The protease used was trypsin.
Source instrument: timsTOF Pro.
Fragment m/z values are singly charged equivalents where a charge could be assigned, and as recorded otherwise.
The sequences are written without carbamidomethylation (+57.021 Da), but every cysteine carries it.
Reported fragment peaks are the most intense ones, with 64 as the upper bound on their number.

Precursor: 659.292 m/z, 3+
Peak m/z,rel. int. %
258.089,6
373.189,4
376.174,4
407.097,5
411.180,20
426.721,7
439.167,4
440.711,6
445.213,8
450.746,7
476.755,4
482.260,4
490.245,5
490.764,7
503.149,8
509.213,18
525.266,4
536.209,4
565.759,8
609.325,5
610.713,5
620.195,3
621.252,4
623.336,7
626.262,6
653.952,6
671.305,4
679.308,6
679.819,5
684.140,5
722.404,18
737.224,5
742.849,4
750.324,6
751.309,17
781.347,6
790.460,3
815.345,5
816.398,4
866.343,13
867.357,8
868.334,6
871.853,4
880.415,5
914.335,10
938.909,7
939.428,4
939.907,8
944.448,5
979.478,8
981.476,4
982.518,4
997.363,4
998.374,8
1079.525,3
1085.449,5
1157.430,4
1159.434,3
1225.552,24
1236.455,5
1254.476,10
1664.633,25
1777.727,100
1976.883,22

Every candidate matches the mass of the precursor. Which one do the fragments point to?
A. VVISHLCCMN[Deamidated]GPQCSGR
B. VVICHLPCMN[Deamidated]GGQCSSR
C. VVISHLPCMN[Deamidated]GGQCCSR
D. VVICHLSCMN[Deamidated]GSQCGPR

Candidate B. How many b and y ions does each candidate match? 3 for A, 14 for B, 3 for C and 6 for D.

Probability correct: 0.99
Labelled peaks:
y4+	509.213
y7+	751.309
y8+	866.343
y9+	997.363
y10+	1157.430
y11+	1254.476
y14+	1664.633
y15+	1777.727
y16++	938.909
b5+	609.325
b6+	722.404
b8+	979.478
b8++	490.245
b10+	1225.552
y11-H2O+	1236.455
internal-PC	258.089
internal-VIC	373.189
internal-ICH	411.180